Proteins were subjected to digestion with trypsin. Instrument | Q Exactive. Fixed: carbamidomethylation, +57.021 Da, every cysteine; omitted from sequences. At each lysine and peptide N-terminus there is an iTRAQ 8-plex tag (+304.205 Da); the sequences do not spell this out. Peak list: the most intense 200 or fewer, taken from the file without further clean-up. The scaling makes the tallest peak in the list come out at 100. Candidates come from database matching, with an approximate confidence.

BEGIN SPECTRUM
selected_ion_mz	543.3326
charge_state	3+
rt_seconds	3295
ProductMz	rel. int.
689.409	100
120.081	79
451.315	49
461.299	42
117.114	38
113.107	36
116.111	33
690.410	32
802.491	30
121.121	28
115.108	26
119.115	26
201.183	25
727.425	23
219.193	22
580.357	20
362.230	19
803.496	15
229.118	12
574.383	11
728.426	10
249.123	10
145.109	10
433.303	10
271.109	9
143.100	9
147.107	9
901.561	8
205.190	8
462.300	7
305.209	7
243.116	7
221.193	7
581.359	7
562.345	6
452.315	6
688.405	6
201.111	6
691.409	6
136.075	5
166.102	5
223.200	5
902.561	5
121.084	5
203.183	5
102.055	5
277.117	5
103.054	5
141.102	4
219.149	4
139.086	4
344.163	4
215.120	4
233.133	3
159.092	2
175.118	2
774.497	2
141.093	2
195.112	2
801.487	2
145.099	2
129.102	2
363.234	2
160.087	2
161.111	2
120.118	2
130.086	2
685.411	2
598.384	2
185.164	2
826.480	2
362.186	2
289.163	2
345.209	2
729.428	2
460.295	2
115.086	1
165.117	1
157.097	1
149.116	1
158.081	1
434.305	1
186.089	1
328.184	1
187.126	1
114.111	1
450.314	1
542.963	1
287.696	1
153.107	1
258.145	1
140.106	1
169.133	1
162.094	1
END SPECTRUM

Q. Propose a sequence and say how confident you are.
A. GVIDLVFEK - 99%

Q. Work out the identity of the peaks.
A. 102.055 -> imm E, 113.107 -> tag reporter, 114.111 -> tag reporter, 115.108 -> tag reporter, 116.111 -> tag reporter, 117.114 -> tag reporter, 119.115 -> tag reporter, 120.118 -> tag reporter, 121.121 -> tag reporter, 229.118 -> internal-ID, 249.123 -> internal-FE-CO, 277.117 -> internal-FE, 305.209 -> whole tag, 328.184 -> internal-VID, 362.230 -> b1, 363.234 -> b1 isotope, 433.303 -> a2, 434.305 -> a2 isotope, 451.315 -> y1, 452.315 -> y1 isotope, 461.299 -> b2, 462.300 -> b2 isotope, 562.345 -> y2-H2O, 574.383 -> b3, 580.357 -> y2, 581.359 -> y2 isotope, 689.409 -> b4, 690.410 -> b4 isotope, 691.409 -> b4 2nd isotope, 727.425 -> y3, 728.426 -> y3 isotope, 729.428 -> y3 2nd isotope, 774.497 -> a5, 802.491 -> b5, 803.496 -> b5 isotope, 901.561 -> b6, 902.561 -> b6 isotope

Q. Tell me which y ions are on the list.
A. y1, y2 and y3.

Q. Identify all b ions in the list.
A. b1, b2, b3, b4, b5 and b6.

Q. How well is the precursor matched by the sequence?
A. The calculated m/z comes out at 543.3341, for an error of -2.9 ppm.

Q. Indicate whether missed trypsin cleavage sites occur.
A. Count: 0.